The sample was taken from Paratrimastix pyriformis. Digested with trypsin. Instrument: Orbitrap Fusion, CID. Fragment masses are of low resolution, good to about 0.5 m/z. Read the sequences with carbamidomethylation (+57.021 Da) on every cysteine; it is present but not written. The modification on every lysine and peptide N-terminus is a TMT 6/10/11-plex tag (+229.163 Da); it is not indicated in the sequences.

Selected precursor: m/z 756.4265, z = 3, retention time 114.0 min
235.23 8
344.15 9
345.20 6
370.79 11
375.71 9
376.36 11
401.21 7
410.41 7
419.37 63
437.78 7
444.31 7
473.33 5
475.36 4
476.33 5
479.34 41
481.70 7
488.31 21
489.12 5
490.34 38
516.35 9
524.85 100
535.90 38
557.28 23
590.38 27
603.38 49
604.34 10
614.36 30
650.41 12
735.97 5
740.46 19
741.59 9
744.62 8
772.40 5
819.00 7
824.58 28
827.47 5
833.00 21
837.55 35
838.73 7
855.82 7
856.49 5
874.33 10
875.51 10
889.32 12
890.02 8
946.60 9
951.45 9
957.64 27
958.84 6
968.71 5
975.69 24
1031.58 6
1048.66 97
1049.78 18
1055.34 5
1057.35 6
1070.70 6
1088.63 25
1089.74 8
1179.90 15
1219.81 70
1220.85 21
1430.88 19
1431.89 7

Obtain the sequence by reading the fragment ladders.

From precursor m/z 756.4265 and charge 3+, the neutral mass comes to 2266.258 Da.

From the C-terminus, the y series, with water plus one proton (19.018) as its origin:
y1 376.36: +357.34 = K(+229.16)
y2 490.34: +113.98 = N
y3 603.38: +113.04 = L/I
y4 740.46: +137.08 = H
y5 837.55: +97.09 = P
y6 951.45: +113.90 = N
y7 1048.66: +97.21 = P
Remainder from the last y ion to MH+: 1218.60 = a gap of unknown composition

Beginning at a proton (1.007), read the b ions from the N-terminus:
b2 444.31: +443.30 = perhaps D + V, or L/I + T, after taking off the terminal +229.16 (order unknown)
b3 557.28: +112.97 = L/I
b4 614.36: +57.08 = G
b 975.69: +361.33 = a gap of unknown composition
b 1088.63: +112.94 = L/I
b 1219.81: +131.18 = M
b 1430.88: +211.07 = perhaps N + P (order unknown)

Partial sequence: [443.30 Da]LG[361.33 Da]LMPNPHLNK. Mass does not tell L from I, so L stands for either.

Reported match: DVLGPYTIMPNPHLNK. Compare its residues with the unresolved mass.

443.30 Da is [TMT6plex]-DV, whose residues add up to 443.258.
361.33 Da is PYT, whose residues add up to 361.164.
Peptide mass: 2266.255 Da (calculated).

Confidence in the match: almost certain
Explained peaks: y1 +K (376.36), y2 +N (490.34), y3 +L (603.38), y4 +H (740.46), y4(2+) (370.79), y5 +P (837.55), y5(2+) (419.37), y6 +N (951.45), y6(2+) (476.33), y7 +P (1048.66), y7(2+) (524.85), y8(2+) +M (590.38), y12(2+) (827.47), b2 +DV (444.31), b3 +L (557.28), b4 +G (614.36), b6(2+) +PY (437.78), b7 +T (975.69), b7(2+) (488.31), b8 +I (1088.63), b9 +M (1219.81), b11 +PN (1430.88), b13(2+) +PH (833.00), b14(2+) +L (889.32), b15(2+) +N (946.60), y2-NH3 (473.33), y7-NH3 (1031.58), b7-H2O (957.64), b8-H2O (1070.70), b8-H2O(2+) (535.90), y3 isotope (604.34), y4 isotope (741.59), y5 isotope (838.73), y7 isotope (1049.78), b8 isotope (1089.74), b9 isotope (1220.85), b11 isotope (1431.89)